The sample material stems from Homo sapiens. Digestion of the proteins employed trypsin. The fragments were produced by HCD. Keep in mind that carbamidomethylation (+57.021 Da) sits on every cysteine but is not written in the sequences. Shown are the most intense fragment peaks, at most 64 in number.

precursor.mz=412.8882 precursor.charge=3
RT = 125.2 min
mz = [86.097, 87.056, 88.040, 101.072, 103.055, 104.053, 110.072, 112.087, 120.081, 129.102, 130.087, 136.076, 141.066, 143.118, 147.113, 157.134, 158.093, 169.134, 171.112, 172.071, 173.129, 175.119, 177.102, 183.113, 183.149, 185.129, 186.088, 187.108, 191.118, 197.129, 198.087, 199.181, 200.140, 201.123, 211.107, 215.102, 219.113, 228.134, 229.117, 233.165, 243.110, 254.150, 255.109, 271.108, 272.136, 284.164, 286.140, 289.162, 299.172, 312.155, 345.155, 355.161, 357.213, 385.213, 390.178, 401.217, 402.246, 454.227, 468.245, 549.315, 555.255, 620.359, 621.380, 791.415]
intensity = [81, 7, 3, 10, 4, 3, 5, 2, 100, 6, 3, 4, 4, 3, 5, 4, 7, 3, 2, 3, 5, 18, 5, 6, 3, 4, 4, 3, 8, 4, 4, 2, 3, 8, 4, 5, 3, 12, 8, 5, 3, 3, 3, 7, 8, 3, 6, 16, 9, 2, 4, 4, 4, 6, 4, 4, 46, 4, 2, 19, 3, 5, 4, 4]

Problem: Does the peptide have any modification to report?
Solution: The answer is no.

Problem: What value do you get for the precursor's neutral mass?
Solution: 1235.643 Da, obtained as 3 × (m/z − 1.00728).

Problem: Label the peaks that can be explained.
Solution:
y1 +R 175.12
y2 +N 289.16
y3 +L 402.25
y4 +F 549.32
y7 +GNA 791.42
b2 +LN 228.13
b3 +A 299.17
y1-NH3 158.09
y2-NH3 272.14
b2-NH3 211.11
a2 200.14
GN internal 172.07
NA internal 186.09
AF-CO internal 191.12
AF internal 219.11
GNA internal 243.11
NAFG internal 390.18
L/I immonium 86.10
N immonium 87.06
R-NH3 immonium 112.09
F immonium 120.08

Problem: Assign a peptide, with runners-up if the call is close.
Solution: LNAFGNAFLNR (0.99)

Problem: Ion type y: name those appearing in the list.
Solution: y1, y2, y3, y4 and y7.

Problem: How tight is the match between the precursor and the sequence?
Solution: The computed m/z is 412.8876; the error is therefore +1.3 ppm.